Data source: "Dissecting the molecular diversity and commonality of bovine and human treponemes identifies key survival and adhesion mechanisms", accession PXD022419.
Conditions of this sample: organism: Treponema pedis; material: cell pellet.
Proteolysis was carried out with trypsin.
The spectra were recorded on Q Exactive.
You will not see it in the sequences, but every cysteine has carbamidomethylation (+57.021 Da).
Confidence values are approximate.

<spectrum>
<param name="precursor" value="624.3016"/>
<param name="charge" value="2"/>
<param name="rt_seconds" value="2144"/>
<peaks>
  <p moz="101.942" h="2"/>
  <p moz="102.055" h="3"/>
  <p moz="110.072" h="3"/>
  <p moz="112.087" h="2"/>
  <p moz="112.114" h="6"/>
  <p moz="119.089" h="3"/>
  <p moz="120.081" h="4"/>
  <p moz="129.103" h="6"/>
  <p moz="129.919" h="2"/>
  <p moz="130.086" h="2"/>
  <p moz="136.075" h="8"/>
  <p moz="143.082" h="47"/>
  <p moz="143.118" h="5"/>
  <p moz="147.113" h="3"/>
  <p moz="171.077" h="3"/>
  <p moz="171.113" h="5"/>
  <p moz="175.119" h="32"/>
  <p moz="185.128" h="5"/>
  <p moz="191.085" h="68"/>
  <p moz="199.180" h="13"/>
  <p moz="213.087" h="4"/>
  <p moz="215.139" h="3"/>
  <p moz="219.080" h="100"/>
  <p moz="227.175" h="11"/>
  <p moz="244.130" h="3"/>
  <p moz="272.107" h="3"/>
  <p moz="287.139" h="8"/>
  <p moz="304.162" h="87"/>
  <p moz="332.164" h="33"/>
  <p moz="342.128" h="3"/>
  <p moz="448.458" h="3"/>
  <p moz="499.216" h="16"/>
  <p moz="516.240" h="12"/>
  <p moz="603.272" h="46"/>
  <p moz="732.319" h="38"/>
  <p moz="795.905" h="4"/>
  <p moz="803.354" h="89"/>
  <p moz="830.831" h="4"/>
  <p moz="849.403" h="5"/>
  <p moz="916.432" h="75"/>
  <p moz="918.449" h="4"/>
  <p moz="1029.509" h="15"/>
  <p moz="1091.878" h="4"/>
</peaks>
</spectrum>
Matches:
1) SMILAESPDER (prob. 99%)
Modifications: none | Chemical formula: C51H86N14O20S | Error: +1.8 ppm | Explained intensity: 83% | Bonds covered: 8 of 10 | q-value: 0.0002 | Order taken from the database: S1-M2, P8-D9
Matched peaks: 102.055 immonium E; 112.087 immonium R-NH3; 175.119 y1; 185.128 internal LA; 191.085 a2; 199.180 internal IL-CO; 213.087 internal PD; 219.080 b2; 227.175 internal IL; 287.139 y2-NH3; 304.162 y2; 332.164 b3; 342.128 internal PDE; 499.216 y4-NH3; 516.240 y4; 603.272 y5; 732.319 y6; 803.354 y7; 916.432 y8; 1029.509 y9